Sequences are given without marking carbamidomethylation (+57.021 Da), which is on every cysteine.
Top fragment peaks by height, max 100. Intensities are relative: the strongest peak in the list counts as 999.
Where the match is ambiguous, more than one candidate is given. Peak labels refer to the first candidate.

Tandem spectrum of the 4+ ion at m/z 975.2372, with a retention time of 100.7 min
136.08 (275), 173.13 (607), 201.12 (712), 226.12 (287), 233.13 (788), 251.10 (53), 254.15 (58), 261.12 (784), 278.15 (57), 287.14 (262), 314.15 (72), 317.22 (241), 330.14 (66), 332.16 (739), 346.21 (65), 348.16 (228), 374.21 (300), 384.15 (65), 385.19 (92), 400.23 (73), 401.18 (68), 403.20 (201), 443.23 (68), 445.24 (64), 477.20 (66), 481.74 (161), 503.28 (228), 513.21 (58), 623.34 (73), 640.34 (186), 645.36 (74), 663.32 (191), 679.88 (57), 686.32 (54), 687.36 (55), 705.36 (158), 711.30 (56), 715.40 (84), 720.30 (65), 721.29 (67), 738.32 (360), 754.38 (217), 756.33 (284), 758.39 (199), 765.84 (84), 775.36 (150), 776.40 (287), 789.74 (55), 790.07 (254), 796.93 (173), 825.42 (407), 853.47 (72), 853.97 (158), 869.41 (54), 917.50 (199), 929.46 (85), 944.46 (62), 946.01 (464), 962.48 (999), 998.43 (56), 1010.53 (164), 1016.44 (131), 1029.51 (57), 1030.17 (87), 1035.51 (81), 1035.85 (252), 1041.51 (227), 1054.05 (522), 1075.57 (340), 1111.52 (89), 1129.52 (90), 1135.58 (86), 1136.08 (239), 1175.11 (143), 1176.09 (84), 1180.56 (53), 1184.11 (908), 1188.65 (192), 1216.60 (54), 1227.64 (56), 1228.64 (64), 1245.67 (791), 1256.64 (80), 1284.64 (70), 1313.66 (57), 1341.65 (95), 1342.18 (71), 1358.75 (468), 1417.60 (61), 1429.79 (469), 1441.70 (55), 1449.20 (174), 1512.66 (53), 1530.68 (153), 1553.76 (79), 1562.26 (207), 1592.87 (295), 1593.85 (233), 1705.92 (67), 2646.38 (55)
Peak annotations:
* 317.22 = y3
* 503.28 = y5
* 640.34 = y6
* 754.38 = y7
* 825.42 = y8
* 962.48 = y9
* 481.74 = y9²⁺
* 1075.57 = y10
* 1188.65 = y11
* 1245.67 = y12
* 623.34 = y12²⁺
* 1358.75 = y13
* 679.88 = y13²⁺
* 1429.79 = y14
* 715.40 = y14²⁺
* 1592.87 = y15
* 796.93 = y15²⁺
* 853.47 = y16²⁺
* 917.50 = y18²⁺
* 946.01 = y19²⁺
* 1010.53 = y20²⁺
* 1054.05 = y21²⁺
* 1135.58 = y22²⁺
* 1184.11 = y23²⁺
* 789.74 = y23³⁺
* 1284.64 = y26²⁺
* 1449.20 = y31²⁺
* 1041.51 = y33³⁺
* 201.12 = b2
* 332.16 = b3
* 403.20 = b4
* 663.32 = b6
* 776.40 = b7
* 1216.60 = b12
* 944.46 = y9-H2O
* 1228.64 = y12-NH3
* 1175.11 = y23-H2O²⁺
* 314.15 = b3-H2O
* 385.19 = b4-H2O
* 758.39 = b7-H2O
* 173.13 = a2
* 226.12 = int. PQ
* 233.13 = int. PY-CO
* 251.10 = int. YS
* 261.12 = int. PY
* 330.14 = int. SPY-H2O
* 348.16 = int. SPY
* 374.21 = int. PYL
* 445.24 = int. APYL
* 477.20 = int. PYSE
* 136.08 = imm(Y)
Candidate sequences:
#1 SLMAPYLPQGGTGGGGSPYSEGGALYALGLIHANHGEGIK (99%)
Modifications: none
Chemical formula: C173H265N47O54S
Monoisotopic mass: 3896.9156 Da
Matched intensity: 74%
From protein: 26S proteasome non-ATPase regulatory subunit 1 homolog (KK1_015984, A0A151T358)
Protein's organism: Cajanus cajan

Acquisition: The sample under study is from Cajanus cajan. The sample: material: leaf. The sample was digested using trypsin. Acquisition instrument: Q Exactive HF.